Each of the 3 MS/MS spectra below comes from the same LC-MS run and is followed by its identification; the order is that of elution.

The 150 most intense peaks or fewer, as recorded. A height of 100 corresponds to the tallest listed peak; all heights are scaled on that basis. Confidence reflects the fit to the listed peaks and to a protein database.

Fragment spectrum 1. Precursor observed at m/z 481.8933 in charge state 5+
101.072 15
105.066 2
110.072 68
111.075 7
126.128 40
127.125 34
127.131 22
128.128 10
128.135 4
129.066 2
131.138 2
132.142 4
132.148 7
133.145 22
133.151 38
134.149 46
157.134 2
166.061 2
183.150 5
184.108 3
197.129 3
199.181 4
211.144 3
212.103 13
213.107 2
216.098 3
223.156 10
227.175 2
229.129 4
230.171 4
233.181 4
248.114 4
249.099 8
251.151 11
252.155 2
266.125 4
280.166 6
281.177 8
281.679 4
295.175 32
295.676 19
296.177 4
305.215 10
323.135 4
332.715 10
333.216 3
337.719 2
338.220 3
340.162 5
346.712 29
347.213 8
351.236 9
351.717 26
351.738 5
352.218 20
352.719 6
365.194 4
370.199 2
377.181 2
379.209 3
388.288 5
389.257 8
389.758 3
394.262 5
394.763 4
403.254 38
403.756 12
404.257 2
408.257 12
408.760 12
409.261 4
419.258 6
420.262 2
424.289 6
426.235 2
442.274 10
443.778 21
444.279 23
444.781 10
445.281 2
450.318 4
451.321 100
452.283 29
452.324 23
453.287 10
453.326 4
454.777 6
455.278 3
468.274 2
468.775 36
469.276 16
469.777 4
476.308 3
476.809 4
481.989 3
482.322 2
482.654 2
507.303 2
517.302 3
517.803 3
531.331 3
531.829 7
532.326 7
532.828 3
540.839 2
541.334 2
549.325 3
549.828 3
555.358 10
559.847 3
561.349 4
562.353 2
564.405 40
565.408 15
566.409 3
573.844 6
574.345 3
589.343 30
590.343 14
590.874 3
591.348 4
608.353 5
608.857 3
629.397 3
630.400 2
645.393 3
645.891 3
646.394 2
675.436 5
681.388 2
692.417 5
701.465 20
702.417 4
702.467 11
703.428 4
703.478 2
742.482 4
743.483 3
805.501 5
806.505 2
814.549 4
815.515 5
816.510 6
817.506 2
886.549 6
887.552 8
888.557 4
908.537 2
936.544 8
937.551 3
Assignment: (tmtpro)-FHLIAPNQVQHIHIK(tmtpro) selected as M+2 - near certain
Peak labels: imm Q 101.072 | imm H 110.072 | imm H M+1 111.075 | reporter ion 126.128 | reporter ion 127.125 | reporter ion 127.131 | reporter ion 128.128 | reporter ion 128.135 | reporter ion 131.138 | reporter ion 132.142 | reporter ion 132.148 | reporter ion 133.145 | reporter ion 133.151 | reporter ion 134.149 | internal PN-CO 184.108 | internal LI-CO 199.181 | internal PN 212.103 | internal PN M+1 213.107 | internal HL-CO 223.156 | internal LI 227.175 | internal HL 251.151 | internal HL M+1 252.155 | internal QH 266.125 | b2 2+ 295.175 | b2 2+ M+1 295.676 | b2 2+ M+2 296.177 | tag ion 305.215 | internal PNQ 340.162 | y3 2+ 351.236 | b3 2+ 351.717 | y3 2+ M+1 351.738 | b3 2+ M+1 352.218 | b3 2+ M+2 352.719 | internal VQH 365.194 | internal QHI 379.209 | b4 2+ 408.257 | b4 2+ M+1 408.760 | b4 2+ M+2 409.261 | a1 424.289 | b5 2+ 443.778 | b5 2+ M+1 444.279 | b5 2+ M+2 444.781 | b5 2+ M+3 445.281 | y1 451.321 | b1 452.283 | y1 M+1 452.324 | b1 M+1 453.287 | y1 M+2 453.326 | y5 2+ 476.308 | y5 2+ M+1 476.809 | b7 2+ 549.325 | b7 2+ M+1 549.828 | a2 561.349 | a2 M+1 562.353 | y2 564.405 | y2 M+1 565.408 | y2 M+2 566.409 | b2 589.343 | b2 M+1 590.343 | b2 M+2 591.348 | y8-NH3 2+ 645.393 | y8-NH3 2+ M+1 645.891 | y8-NH3 2+ M+2 646.394 | y3 701.465 | y3 M+1 702.467 | y4 814.549 | b4 815.515 | b5 886.549 | b5 M+1 887.552 | b5 M+2 888.557

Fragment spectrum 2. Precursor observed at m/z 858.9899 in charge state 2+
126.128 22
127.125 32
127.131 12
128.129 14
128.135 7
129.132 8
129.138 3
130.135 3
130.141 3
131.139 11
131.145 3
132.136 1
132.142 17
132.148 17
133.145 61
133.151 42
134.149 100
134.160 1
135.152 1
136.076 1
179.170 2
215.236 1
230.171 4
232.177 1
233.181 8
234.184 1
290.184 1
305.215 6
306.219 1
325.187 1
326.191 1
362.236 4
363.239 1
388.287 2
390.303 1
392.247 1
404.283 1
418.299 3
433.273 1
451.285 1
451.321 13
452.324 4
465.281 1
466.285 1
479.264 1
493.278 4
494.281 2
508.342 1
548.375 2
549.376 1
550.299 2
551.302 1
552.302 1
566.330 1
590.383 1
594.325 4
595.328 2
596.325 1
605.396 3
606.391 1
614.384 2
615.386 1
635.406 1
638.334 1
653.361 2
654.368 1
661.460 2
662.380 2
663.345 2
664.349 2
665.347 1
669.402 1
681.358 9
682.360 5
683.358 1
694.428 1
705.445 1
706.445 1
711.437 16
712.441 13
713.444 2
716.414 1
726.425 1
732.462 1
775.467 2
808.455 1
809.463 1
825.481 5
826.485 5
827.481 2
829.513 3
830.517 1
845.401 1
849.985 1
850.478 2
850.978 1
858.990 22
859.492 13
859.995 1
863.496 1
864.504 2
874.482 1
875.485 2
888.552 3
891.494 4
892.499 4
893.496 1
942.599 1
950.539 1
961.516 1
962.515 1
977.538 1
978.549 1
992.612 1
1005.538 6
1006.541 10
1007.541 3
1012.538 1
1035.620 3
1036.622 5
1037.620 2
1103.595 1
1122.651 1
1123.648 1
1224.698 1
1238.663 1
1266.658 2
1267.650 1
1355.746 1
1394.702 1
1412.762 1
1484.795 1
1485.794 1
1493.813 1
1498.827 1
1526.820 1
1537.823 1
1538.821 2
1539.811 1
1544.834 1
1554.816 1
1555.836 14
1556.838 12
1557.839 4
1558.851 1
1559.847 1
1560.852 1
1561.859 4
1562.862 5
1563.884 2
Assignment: (tmtpro)-GMTSPINPYK(tmtpro) selected as M+1 - near certain
Peak labels: reporter ion 126.128 | reporter ion 127.125 | reporter ion 127.131 | reporter ion 128.129 | reporter ion 128.135 | reporter ion 129.132 | reporter ion 129.138 | reporter ion 130.135 | reporter ion 130.141 | reporter ion 131.139 | reporter ion 131.145 | reporter ion 132.136 | reporter ion 132.142 | reporter ion 132.148 | reporter ion 133.145 | reporter ion 133.151 | reporter ion 134.149 | reporter ion 134.160 | reporter ion 135.152 | imm Y 136.076 | tag ion 305.215 | tag ion M+1 306.219 | internal PIN 325.187 | internal PIN M+1 326.191 | b1 362.236 | b1 M+1 363.239 | y1 451.321 | y1 M+1 452.324 | a2 465.281 | a2 M+1 466.285 | b2 493.278 | b2 M+1 494.281 | a3 566.330 | b3 594.325 | b3 M+1 595.328 | y2 614.384 | y2 M+1 615.386 | a4 653.361 | a4 M+1 654.368 | b4-H2O 663.345 | b4-H2O M+1 664.349 | b4-H2O M+2 665.347 | b4 681.358 | b4 M+1 682.360 | b4 M+2 683.358 | y3 711.437 | y3 M+1 712.441 | y3 M+2 713.444 | y4-NH3 808.455 | y4-NH3 M+1 809.463 | y4 825.481 | y4 M+1 826.485 | a6 863.496 | a6 M+1 864.504 | b6 891.494 | b6 M+1 892.499 | b6 M+2 893.496 | a7 977.538 | a7 M+1 978.549 | b7 1005.538 | b7 M+1 1006.541 | b7 M+2 1007.541 | y6 1035.620 | y6 M+1 1036.622 | y6 M+2 1037.620 | y7 1122.651 | y7 M+1 1123.648

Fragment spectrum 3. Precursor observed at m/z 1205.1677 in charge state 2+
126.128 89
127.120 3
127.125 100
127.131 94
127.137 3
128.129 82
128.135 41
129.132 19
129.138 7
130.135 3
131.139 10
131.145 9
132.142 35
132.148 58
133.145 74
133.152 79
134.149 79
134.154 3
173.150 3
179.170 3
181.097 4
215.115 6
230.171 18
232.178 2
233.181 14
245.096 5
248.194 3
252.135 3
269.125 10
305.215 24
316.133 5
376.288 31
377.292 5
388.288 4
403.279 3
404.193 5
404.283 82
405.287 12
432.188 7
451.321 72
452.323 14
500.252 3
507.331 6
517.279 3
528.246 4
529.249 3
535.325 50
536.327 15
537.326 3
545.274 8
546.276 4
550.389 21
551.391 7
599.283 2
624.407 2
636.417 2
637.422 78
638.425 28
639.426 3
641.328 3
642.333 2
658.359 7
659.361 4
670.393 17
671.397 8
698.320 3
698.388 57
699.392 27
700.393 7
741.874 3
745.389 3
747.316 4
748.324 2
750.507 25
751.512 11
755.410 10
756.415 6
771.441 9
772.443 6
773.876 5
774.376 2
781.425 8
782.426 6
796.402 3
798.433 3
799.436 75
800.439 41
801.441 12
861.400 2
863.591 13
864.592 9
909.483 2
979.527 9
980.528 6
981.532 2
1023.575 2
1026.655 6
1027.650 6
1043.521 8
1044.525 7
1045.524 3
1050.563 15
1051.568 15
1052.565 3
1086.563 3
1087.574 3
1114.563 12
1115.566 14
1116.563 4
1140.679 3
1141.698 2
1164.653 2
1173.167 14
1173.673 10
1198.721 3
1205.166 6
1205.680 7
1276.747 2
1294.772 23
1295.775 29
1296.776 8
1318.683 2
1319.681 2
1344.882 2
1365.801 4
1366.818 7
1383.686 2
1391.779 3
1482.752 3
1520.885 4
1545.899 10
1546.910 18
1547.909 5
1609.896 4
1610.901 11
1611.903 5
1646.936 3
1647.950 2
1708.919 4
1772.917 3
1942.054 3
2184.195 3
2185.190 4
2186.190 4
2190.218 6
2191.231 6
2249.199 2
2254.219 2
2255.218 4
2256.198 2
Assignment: (tmtpro)-VMYTPM(ox)APGNYLISVK(tmtpro) selected as M+1 - near certain
Peak labels: reporter ion 126.128 | reporter ion 127.120 | reporter ion 127.125 | reporter ion 127.131 | reporter ion 127.137 | reporter ion 128.129 | reporter ion 128.135 | reporter ion 129.132 | reporter ion 129.138 | reporter ion 130.135 | reporter ion 131.139 | reporter ion 131.145 | reporter ion 132.142 | reporter ion 132.148 | reporter ion 133.145 | reporter ion 133.152 | reporter ion 134.149 | reporter ion 134.154 | internal PM(ox) 245.096 | internal PGN 269.125 | tag ion 305.215 | internal PM(ox)A 316.133 | a1 376.288 | a1 M+1 377.292 | b1 404.283 | b1 M+1 405.287 | internal PGNY 432.188 | y1 451.321 | y1 M+1 452.323 | a2 507.331 | b2 535.325 | b2 M+1 536.327 | b2 M+2 537.326 | internal PGNYL 545.274 | internal PGNYL M+1 546.276 | y2 550.389 | y2 M+1 551.391 | y3 637.422 | y3 M+1 638.425 | y3 M+2 639.426 | internal PGNYLI 658.359 | internal PGNYLI M+1 659.361 | a3 670.393 | a3 M+1 671.397 | b3 698.388 | b3 M+1 699.392 | b3 M+2 700.393 | y4 750.507 | y4 M+1 751.512 | a4 771.441 | a4 M+1 772.443 | b4-H2O 781.425 | b4-H2O M+1 782.426 | b4 799.436 | b4 M+1 800.439 | b4 M+2 801.441 | y5 863.591 | y5 M+1 864.592 | b6-CH4SO 979.527 | b6-CH4SO M+1 980.528 | b6-CH4SO M+2 981.532 | y6 1026.655 | y6 M+1 1027.650 | b6 1043.521 | b6 M+1 1044.525 | b6 M+2 1045.524 | b7-CH4SO 1050.563 | b7-CH4SO M+1 1051.568 | b7-CH4SO M+2 1052.565 | a7 1086.563 | a7 M+1 1087.574 | b7 1114.563 | b7 M+1 1115.566 | b7 M+2 1116.563 | y9 1294.772 | y9 M+1 1295.775 | y9 M+2 1296.776 | b10-CH4SO 1318.683 | b10-CH4SO M+1 1319.681 | y10 1365.801 | y12-CH4SO 1545.899 | y12-CH4SO M+1 1546.910 | y12-CH4SO M+2 1547.909 | y12 1609.896 | y12 M+1 1610.901 | y12 M+2 1611.903

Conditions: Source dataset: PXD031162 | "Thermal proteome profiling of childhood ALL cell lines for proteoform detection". Species of origin: Homo sapiens. Cells heated 3 min at 8 temperatures (41–63 °C), freeze-thaw lysis, soluble fraction digested with Lys-C/trypsin, TMTpro 16-plex labeled (two cell lines per set), HiRIEF fractionation (pI 3-10), nanoLC C18 on Q Exactive HF, DDA top5 HCD. Experimental condition: material: cells; health: childhood B cell precursor acute lymphoblastic leukemia; extract: soluble protein after heat treatment; fraction: 57. Digestion enzyme: trypsin. Mass spectrometer: Q Exactive HF. Fragmentation method: HCD.